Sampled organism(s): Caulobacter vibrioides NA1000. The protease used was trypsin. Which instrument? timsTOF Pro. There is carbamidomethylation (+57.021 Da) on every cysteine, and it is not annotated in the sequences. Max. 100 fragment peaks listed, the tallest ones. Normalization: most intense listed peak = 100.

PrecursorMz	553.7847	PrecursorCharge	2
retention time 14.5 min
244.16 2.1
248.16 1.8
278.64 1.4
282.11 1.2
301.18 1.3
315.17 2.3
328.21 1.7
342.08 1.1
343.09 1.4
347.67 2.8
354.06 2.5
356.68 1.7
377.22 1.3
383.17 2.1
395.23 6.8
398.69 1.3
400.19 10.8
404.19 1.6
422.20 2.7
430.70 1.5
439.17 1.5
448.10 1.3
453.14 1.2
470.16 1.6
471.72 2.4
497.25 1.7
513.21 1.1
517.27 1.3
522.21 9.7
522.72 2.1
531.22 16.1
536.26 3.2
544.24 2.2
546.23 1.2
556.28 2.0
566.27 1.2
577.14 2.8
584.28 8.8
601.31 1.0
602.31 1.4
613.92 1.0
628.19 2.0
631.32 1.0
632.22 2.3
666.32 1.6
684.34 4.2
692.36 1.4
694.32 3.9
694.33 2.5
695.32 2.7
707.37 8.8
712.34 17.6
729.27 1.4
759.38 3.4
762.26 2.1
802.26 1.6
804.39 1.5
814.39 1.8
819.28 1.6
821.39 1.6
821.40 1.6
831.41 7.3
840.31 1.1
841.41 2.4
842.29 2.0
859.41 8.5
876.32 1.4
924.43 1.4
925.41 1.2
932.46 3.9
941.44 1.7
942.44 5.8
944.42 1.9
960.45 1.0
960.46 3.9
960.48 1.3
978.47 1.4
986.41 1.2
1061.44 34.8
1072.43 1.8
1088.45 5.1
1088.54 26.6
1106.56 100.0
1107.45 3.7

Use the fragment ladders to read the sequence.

Taking the precursor at m/z 553.7847 with its charge of 2+, we get a neutral mass of 1105.555 Da.

Starting from water plus a proton (19.018), the y series reads from the C-terminus:
y2 248.16: +229.14 = a gap, perhaps K + T
y3 395.23: +147.07 = F
y ion 707.37: +312.14 = an unread stretch
What is left from the last y ion to MH+: 399.19 = an unread stretch

b series, read from the N-terminus, beginning at a proton (1.007):
b ion 400.19: +399.18 = an unread stretch
b ion 497.25: +97.06 = P
b ion 584.28: +87.03 = S
b ion 712.34: +128.06 = Q
b ion 859.41: +147.07 = F
b ion 960.46: +101.05 = T
Gap between the last b ion and the whole peptide (MH+, less water): 128.09 = K

Partial sequence: <399.18>PSQFTK.

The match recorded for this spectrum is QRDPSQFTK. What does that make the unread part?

- QRD: calculated 399.187, observed 399.18
The peptide's calculated mass is 1105.552 Da.

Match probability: 99%
Peak identities:
248.16  y2
347.67  b6-H2O++
356.68  b6++
377.22  y3-H2O
383.17  b3-NH3
395.23  y3
400.19  b3
471.72  b8-H2O++
497.25  b4
556.28  a5
566.27  b5-H2O
584.28  b5
684.34  a6
694.33  b6-H2O
695.32  b6-NH3
707.37  y6
712.34  b6
804.39  y7-H2O
831.41  a7
841.41  b7-H2O
859.41  b7
932.46  a8
942.44  b8-H2O
960.46  b8
960.48  y8-H2O
1106.56  prec